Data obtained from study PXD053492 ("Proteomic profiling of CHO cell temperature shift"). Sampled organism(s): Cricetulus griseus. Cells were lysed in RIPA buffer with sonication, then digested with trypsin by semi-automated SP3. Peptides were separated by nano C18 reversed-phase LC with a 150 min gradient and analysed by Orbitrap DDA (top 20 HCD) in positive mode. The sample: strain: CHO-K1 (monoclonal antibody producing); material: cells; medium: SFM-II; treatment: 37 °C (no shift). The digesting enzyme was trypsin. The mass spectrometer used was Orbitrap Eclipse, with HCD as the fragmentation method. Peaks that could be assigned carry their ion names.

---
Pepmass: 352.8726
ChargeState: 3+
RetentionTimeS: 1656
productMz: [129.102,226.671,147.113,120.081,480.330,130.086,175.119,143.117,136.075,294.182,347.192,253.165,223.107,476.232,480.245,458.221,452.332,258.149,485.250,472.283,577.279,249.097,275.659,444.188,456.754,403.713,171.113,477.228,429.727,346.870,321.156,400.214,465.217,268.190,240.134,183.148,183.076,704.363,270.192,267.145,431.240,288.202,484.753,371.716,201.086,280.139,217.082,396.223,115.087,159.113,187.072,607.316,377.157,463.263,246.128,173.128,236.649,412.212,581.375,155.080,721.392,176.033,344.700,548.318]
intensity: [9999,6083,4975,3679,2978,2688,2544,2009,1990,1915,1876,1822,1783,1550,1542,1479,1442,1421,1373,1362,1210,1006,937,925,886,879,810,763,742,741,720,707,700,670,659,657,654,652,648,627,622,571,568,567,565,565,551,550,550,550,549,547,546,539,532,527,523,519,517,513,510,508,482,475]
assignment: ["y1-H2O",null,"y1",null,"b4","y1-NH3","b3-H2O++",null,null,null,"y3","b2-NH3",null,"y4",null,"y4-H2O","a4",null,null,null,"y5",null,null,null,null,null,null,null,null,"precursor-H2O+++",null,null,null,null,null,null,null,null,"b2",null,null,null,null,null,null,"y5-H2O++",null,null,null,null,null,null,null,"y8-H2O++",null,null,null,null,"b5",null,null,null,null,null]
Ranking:
1. IRPLTEAEK (high)
Mods: none
Chemical formula: C46H81N13O15
Monoisotopic mass: 1055.5975 Da
Bond coverage: 5 of 8
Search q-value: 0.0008
Measured neutral mass: 1055.596 Da
Order not fixed by the main ion series: I1-R2, P3-L4, A7-E8